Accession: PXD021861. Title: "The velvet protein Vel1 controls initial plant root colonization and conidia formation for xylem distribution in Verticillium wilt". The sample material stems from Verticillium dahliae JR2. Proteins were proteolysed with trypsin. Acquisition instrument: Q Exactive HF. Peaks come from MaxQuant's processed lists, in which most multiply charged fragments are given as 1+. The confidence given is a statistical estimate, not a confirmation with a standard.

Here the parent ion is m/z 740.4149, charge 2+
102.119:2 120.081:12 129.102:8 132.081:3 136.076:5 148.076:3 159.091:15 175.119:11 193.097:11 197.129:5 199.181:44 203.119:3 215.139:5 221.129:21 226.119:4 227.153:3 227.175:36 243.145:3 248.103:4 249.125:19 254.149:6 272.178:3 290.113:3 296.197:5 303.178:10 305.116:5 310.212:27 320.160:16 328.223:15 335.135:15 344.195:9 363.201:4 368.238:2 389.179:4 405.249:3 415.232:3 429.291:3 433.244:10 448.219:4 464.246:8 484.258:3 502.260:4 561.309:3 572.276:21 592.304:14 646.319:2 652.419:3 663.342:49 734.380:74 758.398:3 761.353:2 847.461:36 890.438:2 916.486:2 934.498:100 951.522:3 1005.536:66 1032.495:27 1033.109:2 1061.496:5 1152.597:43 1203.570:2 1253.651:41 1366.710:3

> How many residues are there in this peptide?
It has 14 residues.

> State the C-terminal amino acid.
Arginine, i.e. R.

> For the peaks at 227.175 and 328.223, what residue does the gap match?
Subtraction gives 101.048, which matches the residue mass of threonine (T) (101.048).

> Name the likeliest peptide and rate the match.
LLTFASLAAQTTSR
ID confidence: 99%
Alternative assignments: none close

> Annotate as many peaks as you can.
120.081 Imm-F | 175.119 y1 | 197.129 int(LT-H2O) | 199.181 a2 | 215.139 int(LT) | 221.129 int(TF-CO) | 227.175 b2 | 249.125 int(TF) | 310.212 b3-H2O | 320.160 int(TFA) | 328.223 b3 | 363.201 y3 | 415.232 y8-H2O^2+ | 433.244 int(LTFA) | 464.246 y4 | 592.304 y5 | 646.319 y6-NH3 | 663.342 y6 | 734.380 y7 | 847.461 y8 | 916.486 y9-H2O | 934.498 y9 | 1005.536 y10 | 1152.597 y11 | 1253.651 y12

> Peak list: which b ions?
b2 and b3.